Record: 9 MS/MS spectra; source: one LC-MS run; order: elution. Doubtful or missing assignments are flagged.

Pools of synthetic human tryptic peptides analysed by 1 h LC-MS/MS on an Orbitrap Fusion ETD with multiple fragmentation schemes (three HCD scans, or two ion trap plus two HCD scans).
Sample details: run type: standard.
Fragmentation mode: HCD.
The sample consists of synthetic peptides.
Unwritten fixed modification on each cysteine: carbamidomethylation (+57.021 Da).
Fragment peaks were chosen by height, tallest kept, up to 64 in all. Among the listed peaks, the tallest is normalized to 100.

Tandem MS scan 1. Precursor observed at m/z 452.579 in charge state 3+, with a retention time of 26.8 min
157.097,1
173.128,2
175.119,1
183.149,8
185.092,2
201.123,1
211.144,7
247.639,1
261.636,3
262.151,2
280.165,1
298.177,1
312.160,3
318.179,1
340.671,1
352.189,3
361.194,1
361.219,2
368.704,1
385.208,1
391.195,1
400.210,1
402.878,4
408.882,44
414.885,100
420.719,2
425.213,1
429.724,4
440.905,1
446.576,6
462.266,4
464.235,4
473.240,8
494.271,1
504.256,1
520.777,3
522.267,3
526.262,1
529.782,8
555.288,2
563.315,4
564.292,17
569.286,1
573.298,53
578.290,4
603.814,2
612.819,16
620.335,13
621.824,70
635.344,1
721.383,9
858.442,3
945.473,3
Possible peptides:
1. LPSLSHTGTTVSR (0.99)
Identified fragments:
157.097  PS-CO internal
173.128  SL-CO internal
175.119  y_1
183.149  a_2
185.092  PS internal
201.123  SL internal
211.144  b_2
262.151  y_2
280.165  b_3-H2O
298.177  b_3
318.179  b_6 2+
352.189  y_7-H2O 2+
361.194  y_7 2+
361.219  y_3
368.704  b_7 2+
385.208  PSLS internal
414.885  y_12 3+
420.719  y_8-H2O 2+
425.213  SLSH internal
429.724  y_8 2+
446.576  parent-H2O 3+
462.266  y_4
464.235  y_9-H2O 2+
473.240  y_9 2+
520.777  y_10-H2O 2+
522.267  PSLSH internal
529.782  y_10 2+
563.315  y_5
564.292  y_11-H2O 2+
573.298  y_11 2+
612.819  y_12-H2O 2+
620.335  y_6
621.824  y_12 2+
635.344  b_6
721.383  y_7
858.442  y_8
945.473  y_9

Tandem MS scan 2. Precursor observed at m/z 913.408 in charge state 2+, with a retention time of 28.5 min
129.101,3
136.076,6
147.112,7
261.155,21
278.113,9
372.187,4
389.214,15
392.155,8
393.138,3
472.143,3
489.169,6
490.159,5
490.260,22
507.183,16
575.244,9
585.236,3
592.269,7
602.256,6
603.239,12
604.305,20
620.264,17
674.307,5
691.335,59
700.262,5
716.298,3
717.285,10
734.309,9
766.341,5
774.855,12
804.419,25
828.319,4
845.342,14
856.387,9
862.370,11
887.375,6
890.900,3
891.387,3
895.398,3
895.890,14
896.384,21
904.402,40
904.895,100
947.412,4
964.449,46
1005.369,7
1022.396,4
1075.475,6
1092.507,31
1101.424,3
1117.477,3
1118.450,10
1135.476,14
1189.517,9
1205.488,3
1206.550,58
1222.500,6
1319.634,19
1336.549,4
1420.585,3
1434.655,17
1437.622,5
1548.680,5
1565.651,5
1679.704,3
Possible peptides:
1. GGYNDLNQCLSNTQNK (0.99)
Identified fragments:
129.101  y_1-H2O
136.076  imm Y
147.112  y_1
261.155  y_2
278.113  b_3
372.187  y_3-NH3
389.214  y_3
392.155  b_4
393.138  YND internal
489.169  b_5-H2O
490.159  b_5-NH3
490.260  y_4
507.183  b_5
592.269  a_6
602.256  b_6-H2O
603.239  b_6-NH3
604.305  y_5
620.264  b_6
674.307  y_6-NH3
691.335  y_6
716.298  b_7-H2O
717.285  b_7-NH3
734.309  b_7
766.341  y_13-NH3 2+
774.855  y_13 2+
804.419  y_7
845.342  b_8-NH3
856.387  y_14 2+
862.370  b_8
904.402  parent-H2O 2+
904.895  parent-NH3 2+
964.449  y_8
1005.369  b_9-NH3
1022.396  b_9
1075.475  y_9-NH3
1092.507  y_9
1117.477  b_10-H2O
1118.450  b_10-NH3
1135.476  b_10
1189.517  y_10-NH3
1205.488  b_11-NH3
1206.550  y_10
1319.634  y_11
1336.549  b_12
1420.585  b_13-NH3
1434.655  y_12
1565.651  b_14
1679.704  b_15

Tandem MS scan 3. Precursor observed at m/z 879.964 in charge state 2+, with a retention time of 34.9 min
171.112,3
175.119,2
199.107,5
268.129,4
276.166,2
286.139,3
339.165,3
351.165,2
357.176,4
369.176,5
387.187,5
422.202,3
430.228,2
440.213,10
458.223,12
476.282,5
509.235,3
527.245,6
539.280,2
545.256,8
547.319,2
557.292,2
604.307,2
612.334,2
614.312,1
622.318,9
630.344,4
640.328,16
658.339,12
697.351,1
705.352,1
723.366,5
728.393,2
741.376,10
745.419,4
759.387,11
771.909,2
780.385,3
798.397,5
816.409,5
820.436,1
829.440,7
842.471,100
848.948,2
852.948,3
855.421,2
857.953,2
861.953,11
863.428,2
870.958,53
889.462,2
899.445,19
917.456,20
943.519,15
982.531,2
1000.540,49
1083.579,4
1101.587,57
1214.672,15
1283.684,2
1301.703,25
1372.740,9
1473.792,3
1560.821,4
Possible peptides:
1. TPSTASLTGTPPTASLTR (0.99)
Identified fragments:
171.112  a_2
175.119  y_1
199.107  b_2
268.129  b_3-H2O
276.166  y_2
286.139  b_3
357.176  PSTA internal
369.176  b_4-H2O
387.187  b_4
430.228  a_5
440.213  b_5-H2O
458.223  b_5
476.282  y_4
527.245  b_6-H2O
545.256  b_6
547.319  y_5
557.292  PSTASL internal
630.344  a_7
640.328  b_7-H2O
658.339  b_7
728.393  y_7-NH3
741.376  b_8-H2O
745.419  y_7
759.387  b_8
771.909  y_16-H2O 2+
798.397  b_9-H2O
816.409  b_9
820.436  y_17-H2O 2+
829.440  y_17 2+
842.471  y_8
870.958  parent-H2O 2+
889.462  a_10
899.445  b_10-H2O
917.456  b_10
943.519  y_9
982.531  y_10-H2O
1000.540  y_10
1083.579  y_11-H2O
1101.587  y_11
1214.672  y_12
1283.684  y_13-H2O
1301.703  y_13
1372.740  y_14
1473.792  y_15
1560.821  y_16

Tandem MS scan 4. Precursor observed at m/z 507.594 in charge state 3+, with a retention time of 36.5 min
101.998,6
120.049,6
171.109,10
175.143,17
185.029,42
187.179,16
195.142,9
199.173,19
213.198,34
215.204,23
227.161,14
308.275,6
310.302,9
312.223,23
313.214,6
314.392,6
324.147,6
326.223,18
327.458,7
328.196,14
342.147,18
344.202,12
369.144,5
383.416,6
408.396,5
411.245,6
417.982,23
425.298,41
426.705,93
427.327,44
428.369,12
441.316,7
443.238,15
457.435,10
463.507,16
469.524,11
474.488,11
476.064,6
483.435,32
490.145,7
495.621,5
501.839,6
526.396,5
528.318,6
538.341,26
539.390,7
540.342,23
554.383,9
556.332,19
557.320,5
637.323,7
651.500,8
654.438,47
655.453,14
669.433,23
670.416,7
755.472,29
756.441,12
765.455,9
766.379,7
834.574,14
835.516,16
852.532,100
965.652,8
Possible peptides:
1. DPETLLPTNDIHR (0.60)
2. anything else (0.40)
Identified fragments: nothing assigned

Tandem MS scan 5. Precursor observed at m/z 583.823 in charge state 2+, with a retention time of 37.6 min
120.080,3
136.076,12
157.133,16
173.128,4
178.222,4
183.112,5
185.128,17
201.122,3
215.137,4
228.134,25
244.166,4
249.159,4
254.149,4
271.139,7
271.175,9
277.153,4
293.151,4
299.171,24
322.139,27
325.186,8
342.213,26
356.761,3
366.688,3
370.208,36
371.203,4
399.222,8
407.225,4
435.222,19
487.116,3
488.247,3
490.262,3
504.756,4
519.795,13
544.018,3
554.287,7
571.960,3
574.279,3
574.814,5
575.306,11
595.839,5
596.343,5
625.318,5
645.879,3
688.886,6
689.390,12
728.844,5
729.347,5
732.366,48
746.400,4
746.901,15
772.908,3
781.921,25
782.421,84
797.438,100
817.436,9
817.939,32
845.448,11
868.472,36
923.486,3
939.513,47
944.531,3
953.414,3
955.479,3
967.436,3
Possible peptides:
1. AGVAAPDLLDPK (0.90)
Identified fragments:
228.134  b_3
244.166  y_2
271.175  a_4
299.171  b_4
342.213  a_5
370.208  b_5
399.222  y_7 2+
519.795  y_10 2+
574.814  parent-H2O 2+
575.306  parent-NH3 2+
797.438  y_7
868.472  y_8
923.486  b_10
939.513  y_9

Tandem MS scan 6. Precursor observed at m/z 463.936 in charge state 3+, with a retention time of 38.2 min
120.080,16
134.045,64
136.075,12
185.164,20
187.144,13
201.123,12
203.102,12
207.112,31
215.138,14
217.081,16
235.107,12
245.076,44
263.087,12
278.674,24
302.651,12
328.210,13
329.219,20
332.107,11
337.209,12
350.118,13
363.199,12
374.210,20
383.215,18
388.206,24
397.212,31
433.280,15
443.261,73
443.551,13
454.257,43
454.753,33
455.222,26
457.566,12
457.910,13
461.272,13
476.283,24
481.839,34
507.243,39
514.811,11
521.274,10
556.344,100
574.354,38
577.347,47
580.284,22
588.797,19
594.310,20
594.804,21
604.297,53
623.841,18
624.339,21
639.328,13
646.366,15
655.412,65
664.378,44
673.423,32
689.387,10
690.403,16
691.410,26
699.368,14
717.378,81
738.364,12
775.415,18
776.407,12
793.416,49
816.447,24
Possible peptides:
1. LTEYPLVINTVK (0.98)
Identified fragments:
136.075  imm Y
187.144  a_2
201.123  TV internal
215.138  b_2
278.674  y_5-H2O 2+
328.210  y_6-H2O 2+
329.219  y_3-H2O
433.280  y_8-H2O 2+
443.261  y_4-H2O
461.272  y_4
507.243  b_4
514.811  y_9-H2O 2+
556.344  y_5-H2O
574.354  y_5
604.297  b_5
655.412  y_6-H2O
673.423  y_6
689.387  a_6
699.368  b_6-H2O
717.378  b_6
816.447  b_7

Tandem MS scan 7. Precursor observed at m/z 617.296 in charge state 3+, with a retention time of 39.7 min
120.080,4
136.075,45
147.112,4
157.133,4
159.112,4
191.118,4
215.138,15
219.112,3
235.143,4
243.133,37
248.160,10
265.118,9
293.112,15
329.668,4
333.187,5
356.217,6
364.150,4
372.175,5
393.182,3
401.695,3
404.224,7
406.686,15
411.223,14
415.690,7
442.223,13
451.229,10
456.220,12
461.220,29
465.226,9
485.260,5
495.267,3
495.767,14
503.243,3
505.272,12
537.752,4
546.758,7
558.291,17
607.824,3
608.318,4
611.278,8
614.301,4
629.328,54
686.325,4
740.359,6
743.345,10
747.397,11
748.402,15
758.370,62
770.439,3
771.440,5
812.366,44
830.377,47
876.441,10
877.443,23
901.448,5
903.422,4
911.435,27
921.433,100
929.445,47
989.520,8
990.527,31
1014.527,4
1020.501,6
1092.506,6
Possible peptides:
1. AIGHGSYGSVYEAFYTK (0.99)
Identified fragments:
120.080  imm F
136.075  imm Y
147.112  y_1
157.133  a_2
191.118  AF-CO internal
219.112  AF internal
248.160  y_2
265.118  YT internal
293.112  YE internal
364.150  YEA internal
372.175  b_8 2+
406.686  b_9-H2O 2+
411.223  y_3
415.690  b_9 2+
456.220  b_10-H2O 2+
461.220  y_7 2+
465.226  b_10 2+
537.752  b_11-H2O 2+
546.758  b_11 2+
558.291  y_4
611.278  b_12 2+
629.328  y_5
686.325  b_7
740.359  y_6-H2O
743.345  b_8
758.370  y_6
812.366  b_9-H2O
830.377  b_9
901.448  a_10
903.422  y_7-H2O
911.435  b_10-H2O
921.433  y_7
929.445  b_10
1020.501  y_8
1092.506  b_11

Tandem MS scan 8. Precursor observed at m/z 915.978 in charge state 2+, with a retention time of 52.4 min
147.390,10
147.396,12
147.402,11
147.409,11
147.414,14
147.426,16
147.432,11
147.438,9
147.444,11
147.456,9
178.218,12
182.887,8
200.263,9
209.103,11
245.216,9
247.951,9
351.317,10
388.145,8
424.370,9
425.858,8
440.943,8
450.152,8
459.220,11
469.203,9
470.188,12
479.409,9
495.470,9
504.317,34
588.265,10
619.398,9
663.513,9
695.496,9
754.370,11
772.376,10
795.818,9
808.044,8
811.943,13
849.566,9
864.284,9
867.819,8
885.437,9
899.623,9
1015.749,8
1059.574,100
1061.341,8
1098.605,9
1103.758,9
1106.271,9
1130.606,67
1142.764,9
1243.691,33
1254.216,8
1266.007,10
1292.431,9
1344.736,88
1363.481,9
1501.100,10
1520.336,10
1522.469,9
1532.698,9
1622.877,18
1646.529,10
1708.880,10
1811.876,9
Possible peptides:
1. SENGVTLAPEDTLPFLK (0.90)
Identified fragments:
388.145  b_4
469.203  b_5-H2O
470.188  b_5-NH3
504.317  y_4
588.265  b_6
754.370  b_8-H2O
772.376  b_8
1059.574  y_9
1130.606  y_10
1243.691  y_11
1344.736  y_12

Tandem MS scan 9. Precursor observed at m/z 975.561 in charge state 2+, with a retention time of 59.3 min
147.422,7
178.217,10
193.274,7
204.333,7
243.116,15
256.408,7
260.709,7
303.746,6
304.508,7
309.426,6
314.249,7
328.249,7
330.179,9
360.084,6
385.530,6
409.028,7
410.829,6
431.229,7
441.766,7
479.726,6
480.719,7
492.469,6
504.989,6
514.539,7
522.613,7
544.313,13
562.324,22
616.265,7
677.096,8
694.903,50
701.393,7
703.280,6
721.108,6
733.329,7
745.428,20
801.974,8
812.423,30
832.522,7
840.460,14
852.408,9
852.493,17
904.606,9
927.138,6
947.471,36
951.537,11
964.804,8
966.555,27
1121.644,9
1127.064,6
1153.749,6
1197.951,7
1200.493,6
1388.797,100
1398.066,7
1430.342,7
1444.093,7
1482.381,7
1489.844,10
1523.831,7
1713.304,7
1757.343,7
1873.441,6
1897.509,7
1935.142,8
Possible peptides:
1. VFTLTPGLAVHLEILNGR (0.90)
Identified fragments:
330.179  b_3-H2O
544.313  b_5-H2O
562.324  b_5
694.903  y_13 2+
701.393  y_6
745.428  y_14 2+
801.974  y_15 2+
852.493  y_16 2+
951.537  y_8
966.555  parent-H2O 2+
1121.644  y_10
1388.797  y_13
1489.844  y_14